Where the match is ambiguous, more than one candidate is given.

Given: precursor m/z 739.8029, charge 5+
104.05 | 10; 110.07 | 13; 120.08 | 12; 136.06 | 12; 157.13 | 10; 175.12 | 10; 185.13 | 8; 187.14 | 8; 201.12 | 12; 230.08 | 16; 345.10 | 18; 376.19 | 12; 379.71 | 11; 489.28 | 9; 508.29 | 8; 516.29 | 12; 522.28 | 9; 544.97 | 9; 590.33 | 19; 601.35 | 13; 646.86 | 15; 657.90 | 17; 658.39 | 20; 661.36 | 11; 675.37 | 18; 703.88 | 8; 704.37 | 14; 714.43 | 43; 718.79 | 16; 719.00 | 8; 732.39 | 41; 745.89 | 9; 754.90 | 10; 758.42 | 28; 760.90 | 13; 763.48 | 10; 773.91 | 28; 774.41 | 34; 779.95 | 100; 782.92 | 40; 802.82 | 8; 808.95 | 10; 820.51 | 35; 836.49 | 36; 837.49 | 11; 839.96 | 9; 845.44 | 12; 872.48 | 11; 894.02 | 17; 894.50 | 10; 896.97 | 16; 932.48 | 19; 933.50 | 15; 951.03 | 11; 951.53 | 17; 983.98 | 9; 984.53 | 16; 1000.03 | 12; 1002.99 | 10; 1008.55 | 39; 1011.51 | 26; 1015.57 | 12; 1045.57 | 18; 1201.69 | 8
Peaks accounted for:
120.08,immonium F
508.29,y(10)++
590.33,b(11)++
661.36,b(6)
732.39,y(7)
758.42,b(7)
837.49,b(16)++
951.53,b(18)++
1015.57,y(10)
Candidate: FELTGIPPAPRGVPQIEVTFDIDANGILNVSAVDK with an M+2 precursor
Confidence: 20%
Alternative assignments: FELTGIPPAPRGVPQIEVTFDIDAN[+0.9840]GILNVSAVDK with an M+1 precursor (confidence 5%); something else (confidence 75%)
Either deamidation, or the instrument picked a heavier isotope.
Neutral mass: 3693.978 Da (M+2 peak)

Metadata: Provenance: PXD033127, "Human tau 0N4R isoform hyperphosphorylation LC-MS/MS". The sample analysed here came from Homo sapiens. Sample conditions: material: recombinant tau 0N4R protein; genotype: wild type tau; treatment: PKA then GSK-3beta phosphorylation. Enzymatic digestion was performed using trypsin. MS used: Q Exactive.